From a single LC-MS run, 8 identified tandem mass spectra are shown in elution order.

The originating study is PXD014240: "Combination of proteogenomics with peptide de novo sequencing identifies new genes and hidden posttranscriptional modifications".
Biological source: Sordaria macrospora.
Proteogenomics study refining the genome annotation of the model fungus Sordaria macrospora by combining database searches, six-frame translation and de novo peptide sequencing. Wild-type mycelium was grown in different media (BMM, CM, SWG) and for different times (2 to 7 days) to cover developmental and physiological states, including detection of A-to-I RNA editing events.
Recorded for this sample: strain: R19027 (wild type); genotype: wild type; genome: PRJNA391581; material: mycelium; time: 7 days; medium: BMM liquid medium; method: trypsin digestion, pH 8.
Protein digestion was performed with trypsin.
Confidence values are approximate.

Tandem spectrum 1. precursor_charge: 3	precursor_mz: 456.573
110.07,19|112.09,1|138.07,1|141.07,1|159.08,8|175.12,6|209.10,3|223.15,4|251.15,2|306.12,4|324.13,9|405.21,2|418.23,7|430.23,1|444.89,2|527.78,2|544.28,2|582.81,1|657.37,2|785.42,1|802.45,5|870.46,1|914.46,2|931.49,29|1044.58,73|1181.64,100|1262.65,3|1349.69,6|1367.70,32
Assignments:
* 175.12 = y1
* 405.21 = y3
* 802.45 = y6
* 931.49 = y7
* 1044.58 = y8
* 1181.64 = y9
* 418.23 = y10+++
* 324.13 = b3
* 544.28 = y4-NH3
* 657.37 = y5-NH3
* 785.42 = y6-NH3
* 914.46 = y7-NH3
* 582.81 = y9-NH3++
* 306.12 = b3-H2O
* 159.08 = a2
* 1367.70 = p
* 209.10 = int AH
* 223.15 = int HI-CO
* 251.15 = int HI
* 110.07 = imm H
* 112.09 = imm R-NH3
Ranked matches: {"DAHIEQLRTER": "secure"}

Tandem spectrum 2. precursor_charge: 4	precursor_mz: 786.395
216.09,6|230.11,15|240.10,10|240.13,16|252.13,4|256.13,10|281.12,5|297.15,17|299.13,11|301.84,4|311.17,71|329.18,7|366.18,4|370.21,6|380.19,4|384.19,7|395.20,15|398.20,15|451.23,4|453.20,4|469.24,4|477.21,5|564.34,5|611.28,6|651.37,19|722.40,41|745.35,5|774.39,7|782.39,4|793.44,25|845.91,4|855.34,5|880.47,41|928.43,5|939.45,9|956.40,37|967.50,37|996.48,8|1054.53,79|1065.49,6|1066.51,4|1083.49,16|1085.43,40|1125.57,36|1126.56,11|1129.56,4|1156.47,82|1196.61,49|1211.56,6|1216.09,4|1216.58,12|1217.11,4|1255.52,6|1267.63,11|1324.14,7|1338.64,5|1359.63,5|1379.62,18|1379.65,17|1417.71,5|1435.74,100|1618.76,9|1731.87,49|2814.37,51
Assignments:
* 564.34 = y5
* 651.37 = y6
* 722.40 = y7
* 793.44 = y8
* 880.47 = y9
* 967.50 = y10
* 1054.53 = y11
* 1125.57 = y12
* 1196.61 = y13
* 1267.63 = y14
* 1435.74 = y16
* 782.39 = y17++
* 1731.87 = y19
* 1216.09 = y26++
* 2814.37 = y30
* 329.18 = b3
* 1417.71 = y16-H2O
* 311.17 = b3-H2O
* 845.91 = b17-NH3++
* 230.11 = int TQ
* 240.13 = int PAA
* 256.13 = int PAS
* 297.15 = int QPA
* 384.19 = int QPAS
* 398.20 = int TQPA
Ranked matches: {"VTQPASQSSSSITHPAQPAAAASSSAASSTTKK": "probable"}

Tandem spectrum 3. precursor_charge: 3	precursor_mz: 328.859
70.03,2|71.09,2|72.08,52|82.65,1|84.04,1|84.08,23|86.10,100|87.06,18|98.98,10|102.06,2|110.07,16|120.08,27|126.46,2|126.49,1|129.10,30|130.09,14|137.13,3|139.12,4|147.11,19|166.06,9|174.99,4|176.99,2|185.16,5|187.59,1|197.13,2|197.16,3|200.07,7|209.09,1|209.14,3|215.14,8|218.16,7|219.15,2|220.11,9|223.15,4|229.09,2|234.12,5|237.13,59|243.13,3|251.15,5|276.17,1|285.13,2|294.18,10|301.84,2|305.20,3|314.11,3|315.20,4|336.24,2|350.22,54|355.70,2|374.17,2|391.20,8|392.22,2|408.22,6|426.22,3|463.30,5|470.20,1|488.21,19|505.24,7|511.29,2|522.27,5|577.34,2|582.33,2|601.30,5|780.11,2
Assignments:
* 147.11 = y1
* 294.18 = y2
* 408.22 = y3
* 522.27 = y4
* 237.13 = b2
* 350.22 = b3
* 463.30 = b4
* 577.34 = b5
* 129.10 = y1-H2O
* 130.09 = y1-NH3
* 276.17 = y2-H2O
* 391.20 = y3-NH3
* 505.24 = y4-NH3
* 209.14 = a2
* 223.15 = int HI-CO
* 229.09 = int NN
* 251.15 = int HI
* 72.08 = imm V
* 84.08 = imm K-NH3
* 86.10 = imm L/I
* 87.06 = imm N
* 110.07 = imm H
* 120.08 = imm F
Ranked matches: {"VHILNNFK": "secure"}

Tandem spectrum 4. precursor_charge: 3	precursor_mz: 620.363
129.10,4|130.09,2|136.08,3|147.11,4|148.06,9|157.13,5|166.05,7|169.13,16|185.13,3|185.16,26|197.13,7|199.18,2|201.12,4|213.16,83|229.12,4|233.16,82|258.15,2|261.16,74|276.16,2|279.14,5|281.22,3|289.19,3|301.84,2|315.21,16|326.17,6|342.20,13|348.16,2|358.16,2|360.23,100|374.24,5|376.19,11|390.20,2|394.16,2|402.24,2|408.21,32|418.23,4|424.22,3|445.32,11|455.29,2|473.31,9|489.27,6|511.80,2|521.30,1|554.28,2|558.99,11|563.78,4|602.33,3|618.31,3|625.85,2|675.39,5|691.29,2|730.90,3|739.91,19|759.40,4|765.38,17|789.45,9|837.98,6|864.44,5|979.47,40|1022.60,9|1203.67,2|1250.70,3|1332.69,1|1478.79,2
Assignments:
* 147.11 = y1
* 276.16 = y2
* 1022.60 = y9
* 511.80 = y9++
* 1250.70 = y11
* 625.85 = y11++
* 675.39 = y12++
* 739.91 = y13++
* 789.45 = y14++
* 837.98 = y15++
* 558.99 = y15+++
* 185.13 = b2
* 130.09 = y1-NH3
* 258.15 = y2-H2O
* 730.90 = y13-H2O++
* 157.13 = a2
Ranked matches: {"IAPVEVEVPRLPSPVEK": "probable"}

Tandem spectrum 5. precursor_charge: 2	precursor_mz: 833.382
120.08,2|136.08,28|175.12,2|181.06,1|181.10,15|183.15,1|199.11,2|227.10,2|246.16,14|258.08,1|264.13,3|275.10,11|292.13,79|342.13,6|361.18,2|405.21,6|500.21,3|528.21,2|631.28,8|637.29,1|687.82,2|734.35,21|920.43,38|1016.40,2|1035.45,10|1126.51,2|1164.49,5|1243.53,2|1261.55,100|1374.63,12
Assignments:
* 175.12 = y1
* 246.16 = y2
* 361.18 = y3
* 637.29 = y5
* 734.35 = y6
* 920.43 = y7
* 1035.45 = y8
* 1164.49 = y9
* 1261.55 = y10
* 631.28 = y10++
* 1374.63 = y11
* 687.82 = y11++
* 292.13 = b2
* 405.21 = b3
* 1243.53 = y10-H2O
* 275.10 = b2-NH3
* 264.13 = a2
* 199.11 = int PE-CO
* 227.10 = int PE
* 342.13 = int PED
* 528.21 = int PEDW
* 120.08 = imm F
* 136.08 = imm Y
Ranked matches: {"YQIPEDWPFEDAR": "secure"}

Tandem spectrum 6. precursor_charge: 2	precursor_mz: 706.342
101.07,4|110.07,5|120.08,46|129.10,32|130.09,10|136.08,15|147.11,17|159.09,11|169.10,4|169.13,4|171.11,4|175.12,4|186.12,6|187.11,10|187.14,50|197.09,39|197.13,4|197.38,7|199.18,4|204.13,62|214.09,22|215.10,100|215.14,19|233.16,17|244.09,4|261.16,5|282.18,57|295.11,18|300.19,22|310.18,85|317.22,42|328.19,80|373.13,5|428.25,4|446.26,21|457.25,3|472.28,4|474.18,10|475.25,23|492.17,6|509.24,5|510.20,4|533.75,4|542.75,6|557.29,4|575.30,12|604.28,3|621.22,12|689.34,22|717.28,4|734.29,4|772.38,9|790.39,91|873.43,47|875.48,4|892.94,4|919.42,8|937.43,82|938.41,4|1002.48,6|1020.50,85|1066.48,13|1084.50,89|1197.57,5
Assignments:
* 147.11 = y1
* 204.13 = y2
* 317.22 = y3
* 446.26 = y4
* 575.30 = y5
* 689.34 = y6
* 790.39 = y7
* 937.43 = y8
* 1084.50 = y9
* 542.75 = y9++
* 1197.57 = y10
* 215.10 = b2
* 328.19 = b3
* 475.25 = b4
* 129.10 = y1-H2O
* 130.09 = y1-NH3
* 186.12 = y2-H2O
* 428.25 = y4-H2O
* 557.29 = y5-H2O
* 772.38 = y7-H2O
* 873.43 = y8-CH4SO
* 919.42 = y8-H2O
* 1020.50 = y9-CH4SO
* 1066.48 = y9-H2O
* 533.75 = y9-H2O++
* 197.09 = b2-H2O
* 310.18 = b3-H2O
* 457.25 = b4-H2O
* 604.28 = b5-H2O
* 187.11 = a2
* 300.19 = a3
* 171.11 = int LG
* 187.14 = int TL-CO
* 197.13 = int TL-H2O
* 215.14 = int TL
* 233.16 = int LF-CO
* 244.09 = int NE
* 261.16 = int LF
* 295.11 = int FM(ox)
* 373.13 = int NEE
* 474.18 = int TNEE
* 492.17 = int M(ox)TNE
* 509.24 = int TLFM(ox)
* 510.20 = int FM(ox)TN
* 120.08 = imm F
Ranked matches: {"(ac)-ATLFM(ox)TNEELGK": "secure"}

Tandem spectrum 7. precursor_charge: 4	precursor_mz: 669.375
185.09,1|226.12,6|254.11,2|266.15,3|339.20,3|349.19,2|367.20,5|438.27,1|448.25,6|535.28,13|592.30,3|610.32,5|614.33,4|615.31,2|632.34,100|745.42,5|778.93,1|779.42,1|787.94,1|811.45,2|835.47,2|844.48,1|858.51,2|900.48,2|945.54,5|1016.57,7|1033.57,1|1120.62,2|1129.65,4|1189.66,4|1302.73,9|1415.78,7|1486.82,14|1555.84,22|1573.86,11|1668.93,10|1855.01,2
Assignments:
* 448.25 = y4
* 535.28 = y5
* 632.34 = y6
* 745.42 = y7
* 858.51 = y8
* 945.54 = y9
* 1016.57 = y10
* 1129.65 = y11
* 1855.01 = y18
* 610.32 = b7
* 614.33 = y6-H2O
* 615.31 = y6-NH3
* 226.12 = b3-H2O
* 592.30 = b7-H2O
* 185.09 = int PS
* 266.15 = int APP
* 367.20 = int TAPP
Ranked matches: {"ATAPPATPLTTALTTHLASLLPSSVSR": "probable"}

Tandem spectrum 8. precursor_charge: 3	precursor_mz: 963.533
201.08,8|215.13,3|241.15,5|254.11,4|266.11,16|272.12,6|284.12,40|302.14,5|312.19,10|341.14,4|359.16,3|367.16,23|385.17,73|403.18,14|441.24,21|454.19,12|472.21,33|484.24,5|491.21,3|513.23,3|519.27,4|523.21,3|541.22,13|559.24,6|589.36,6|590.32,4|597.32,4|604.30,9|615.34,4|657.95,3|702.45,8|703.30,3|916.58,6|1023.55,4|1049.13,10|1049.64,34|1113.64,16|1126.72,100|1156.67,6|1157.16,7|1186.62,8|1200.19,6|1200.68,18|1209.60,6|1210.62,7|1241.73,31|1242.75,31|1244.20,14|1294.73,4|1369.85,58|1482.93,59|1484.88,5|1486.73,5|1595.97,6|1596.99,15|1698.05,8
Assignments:
* 589.36 = y5
* 702.45 = y6
* 916.58 = y8
* 1126.72 = y10
* 1241.73 = y11
* 1369.85 = y12
* 1482.93 = y13
* 1049.13 = y19++
* 1156.67 = y22++
* 1200.19 = y23++
* 201.08 = b2
* 302.14 = b3
* 403.18 = b4
* 284.12 = b3-H2O
* 385.17 = b4-H2O
* 472.21 = b5-H2O
* 559.24 = b6-H2O
* 703.30 = b8-H2O
* 312.19 = int PIT
Ranked matches: {"(ac)-ASTTSSSGAPTTTTIIKDPITLLSTILR": "probable"}